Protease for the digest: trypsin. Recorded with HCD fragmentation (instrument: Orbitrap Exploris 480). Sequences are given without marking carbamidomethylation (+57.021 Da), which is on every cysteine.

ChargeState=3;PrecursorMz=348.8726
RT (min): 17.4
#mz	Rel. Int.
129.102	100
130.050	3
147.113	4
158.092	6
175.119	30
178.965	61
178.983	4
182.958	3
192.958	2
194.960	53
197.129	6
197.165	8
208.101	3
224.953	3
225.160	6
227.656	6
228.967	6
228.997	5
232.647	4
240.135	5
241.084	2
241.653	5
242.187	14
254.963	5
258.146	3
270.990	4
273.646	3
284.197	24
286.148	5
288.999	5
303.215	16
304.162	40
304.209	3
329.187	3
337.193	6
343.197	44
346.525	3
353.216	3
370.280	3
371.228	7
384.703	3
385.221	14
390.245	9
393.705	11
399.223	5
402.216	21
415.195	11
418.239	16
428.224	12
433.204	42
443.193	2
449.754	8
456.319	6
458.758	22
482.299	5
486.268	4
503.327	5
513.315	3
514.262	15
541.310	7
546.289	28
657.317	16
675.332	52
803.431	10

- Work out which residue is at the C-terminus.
  It is arginine (R).

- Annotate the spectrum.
  175.12: y1
304.16: y2
433.20: y3
546.29: y4
273.65: y4^2+
675.33: y5
803.43: y6
402.22: y6^2+
458.76: y7^2+
242.19: b2
370.28: b3
371.23: b6^2+
158.09: y1-NH3
286.15: y2-H2O
415.20: y3-H2O
208.10: y3-H2O^2+
657.32: y5-H2O
393.71: y6-NH3^2+
449.75: y7-H2O^2+
225.16: b2-NH3
482.30: b4-NH3
241.65: b4-NH3^2+
343.20: precursor-NH3^3+
240.14: internal KE-H2O
258.15: internal KE

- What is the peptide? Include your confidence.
  KLKELEER (prob. 0.99)

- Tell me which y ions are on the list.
  y1, y2, y3, y4, y5, y6 and y7.

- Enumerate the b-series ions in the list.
  b2, b3 and b6.